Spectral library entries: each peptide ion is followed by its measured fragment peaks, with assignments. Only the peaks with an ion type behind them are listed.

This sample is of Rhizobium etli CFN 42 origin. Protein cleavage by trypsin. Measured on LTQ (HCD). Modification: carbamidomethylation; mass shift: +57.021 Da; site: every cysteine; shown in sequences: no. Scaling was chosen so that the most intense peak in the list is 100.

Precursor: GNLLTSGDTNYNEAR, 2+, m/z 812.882
155.045 7 b2-NH3
172.072 36 b2
175.120 15 y1
246.157 13 y2
257.161 10 a3
285.156 50 b3
482.262 4 b5-NH3
489.241 5 y4
652.306 5 y5
766.355 7 y6
867.395 17 y7
982.425 10 y8
1039.446 33 y9
1126.477 59 y10
1209.513 7 y11-H2O
1227.525 100 y11
1322.597 5 y12-H2O
1340.612 19 y12
How sure: very strong, 99%

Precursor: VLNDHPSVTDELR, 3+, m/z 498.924
110.072 20 immonium H
175.120 20 y1
185.165 49 a2
213.160 17 b2
288.204 18 y2
367.137 18 NDH internal
480.222 12 LNDH internal
527.272 13 y9^2
633.318 11 y5
641.807 38 y11^2
698.348 52 y12^2
819.422 12 y7
916.476 100 y8
How sure: very strong, 99%

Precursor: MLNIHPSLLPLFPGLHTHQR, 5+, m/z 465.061
110.072 15 immonium H
120.081 100 immonium F
155.082 13 PG internal
175.120 13 y1
185.093 13 PS internal
217.137 9 a2
303.178 7 y2
315.839 18 y8^3
330.671 11 y5-H2O^2
339.676 12 y5^2
424.729 14 y7^2
440.236 14 y3
453.748 6 b8^2
473.256 94 y8^2
541.286 27 y4
546.789 12 y9^2
558.816 8 b10^2
609.319 9 b5
678.344 19 y5
848.450 10 y7
906.488 25 b8
1019.573 50 b9
How sure: very strong, 99%

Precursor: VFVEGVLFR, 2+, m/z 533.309
120.081 33 immonium F
175.119 21 y1
201.124 7 VE-CO internal
219.150 72 a2
229.119 7 VE internal
247.145 48 b2
322.188 5 y2
435.273 7 y3
591.363 42 y5
702.397 5 y6-H2O
720.406 69 y6
819.474 100 y7
966.544 19 y8
How sure: very strong, 99%

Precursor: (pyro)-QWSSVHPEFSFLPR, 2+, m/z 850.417
110.072 17 immonium H
175.120 4 y1
227.103 6 PE internal
235.120 2 HP internal
255.146 5 y2-NH3
272.173 10 y2
298.120 5 b2
385.152 4 b3
385.257 2 y3
454.173 11 b4-H2O
472.184 4 b4
496.765 3 y8^2
553.242 7 b5-H2O
556.289 8 y9-H2O^2
565.295 11 y9^2
619.358 3 y5
680.317 9 a6
708.312 20 b6
766.427 8 y6
841.413 2 parent-H2O^2
895.471 5 y7
934.407 2 b8
992.523 100 y8
1129.582 24 y9
1428.665 3 b12
How sure: very strong, 99%